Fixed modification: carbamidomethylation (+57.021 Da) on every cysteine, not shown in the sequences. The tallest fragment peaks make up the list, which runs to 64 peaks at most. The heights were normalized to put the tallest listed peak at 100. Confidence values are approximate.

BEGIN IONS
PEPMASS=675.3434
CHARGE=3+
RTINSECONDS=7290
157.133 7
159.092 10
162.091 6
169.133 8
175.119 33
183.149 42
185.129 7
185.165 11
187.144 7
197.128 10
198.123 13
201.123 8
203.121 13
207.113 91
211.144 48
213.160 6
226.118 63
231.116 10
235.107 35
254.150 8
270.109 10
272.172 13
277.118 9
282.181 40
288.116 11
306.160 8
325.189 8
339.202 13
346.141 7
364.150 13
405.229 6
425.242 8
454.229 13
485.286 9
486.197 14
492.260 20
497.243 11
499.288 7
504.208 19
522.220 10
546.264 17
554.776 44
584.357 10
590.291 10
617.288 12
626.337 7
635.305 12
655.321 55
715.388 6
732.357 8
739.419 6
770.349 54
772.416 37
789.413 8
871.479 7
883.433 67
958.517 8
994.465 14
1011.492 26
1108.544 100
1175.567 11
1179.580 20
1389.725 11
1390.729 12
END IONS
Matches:
#1 SFESALPLAPQLDYSVMR	99%
PTMs: none; Monoisotopic mass: 2023.0085 Da; Error: -0.0 ppm; Intensity explained: 80%; Bonds covered: 15 of 17; Protein match: Zinc metalloprotease (SPO1668, Q5LSU8); Protein positions: 198-215; Species: Ruegeria pomeroyi
Explained peaks:
ion	m/z
int AL-CO	157.13
y1	175.12
int LP-CO	183.15
int AL	185.13
int PQ-CO	198.12
int VM-CO	203.12
a2	207.11
int LP	211.14
int PQ	226.12
int VM	231.12
b2	235.11
int FE	277.12
int ALP	282.18
y2	306.16
int PQL	339.20
b3-H2O	346.14
b3	364.15
y3	405.23
int PQLD	454.23
y4	492.26
y8-H2O++	497.24
b5-H2O	504.21
b5	522.22
y9-NH3++	546.26
y9++	554.78
y10++	590.29
b6-H2O	617.29
b6	635.31
y5	655.32
b7	732.36
y6	770.35
y7	883.43
y8-NH3	994.47
y8	1011.49
y9	1108.54
y10	1179.58
y12	1389.73
y12 M+1	1390.73

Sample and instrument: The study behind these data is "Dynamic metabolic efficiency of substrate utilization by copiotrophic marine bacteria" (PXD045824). The study covers Alteromonas macleodii and Ruegeria pomeroyi DSS-3. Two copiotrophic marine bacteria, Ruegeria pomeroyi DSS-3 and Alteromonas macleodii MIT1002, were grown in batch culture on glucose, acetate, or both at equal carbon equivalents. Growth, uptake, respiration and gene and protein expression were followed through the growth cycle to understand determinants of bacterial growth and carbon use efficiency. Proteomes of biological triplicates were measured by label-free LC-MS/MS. Sample conditions: strain: DSS-3; material: cells; medium: glucose + acetate. Digestion protease: trypsin. Measured on Orbitrap Fusion.